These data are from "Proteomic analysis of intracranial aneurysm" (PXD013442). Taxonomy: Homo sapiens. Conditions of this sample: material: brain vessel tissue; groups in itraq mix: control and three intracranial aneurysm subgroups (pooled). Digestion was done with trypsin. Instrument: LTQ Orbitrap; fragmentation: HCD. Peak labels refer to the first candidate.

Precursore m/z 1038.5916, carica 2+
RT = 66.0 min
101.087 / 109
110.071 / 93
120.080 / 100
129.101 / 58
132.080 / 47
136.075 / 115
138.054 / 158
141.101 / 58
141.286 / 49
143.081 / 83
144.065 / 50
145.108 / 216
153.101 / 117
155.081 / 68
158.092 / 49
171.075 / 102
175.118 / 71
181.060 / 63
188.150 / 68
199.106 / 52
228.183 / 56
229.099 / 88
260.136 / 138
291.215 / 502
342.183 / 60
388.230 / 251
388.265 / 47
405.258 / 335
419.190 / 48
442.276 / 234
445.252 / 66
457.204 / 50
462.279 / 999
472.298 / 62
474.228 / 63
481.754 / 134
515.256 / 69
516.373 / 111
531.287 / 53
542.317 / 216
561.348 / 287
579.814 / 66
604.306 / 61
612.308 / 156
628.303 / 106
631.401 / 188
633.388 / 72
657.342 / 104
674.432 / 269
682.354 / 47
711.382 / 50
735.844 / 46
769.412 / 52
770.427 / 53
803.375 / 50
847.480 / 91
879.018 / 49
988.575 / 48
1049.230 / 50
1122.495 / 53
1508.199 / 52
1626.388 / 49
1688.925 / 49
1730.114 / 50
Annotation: 291.22 is y1, 405.26 is y2, 462.28 is y3, 561.35 is y4, 674.43 is y5, 516.37 is b2, 631.40 is b3, 847.48 is b5, 531.29 is b7 2+, 579.81 is b8 2+, 388.23 is y2-NH3, 445.25 is y3-NH3, 229.10 is int PM, 342.18 is int PMI, 604.31 is int K(itraq4)DTD, 145.11 is cleaved tag
Top hit: (itraq4)-VK(itraq4)DTDDVPMILVGNK(itraq4) (confident)
Modifications: an iTRAQ 4-plex tag on the N-terminus, an iTRAQ 4-plex tag on K2 and an iTRAQ 4-plex tag on K15; Chemical formula: C83[13C]9H158N21[15N]3O27S; Theoretical neutral mass: 2075.1662 Da; Error: +1.2 ppm; Explained intensity: 49%; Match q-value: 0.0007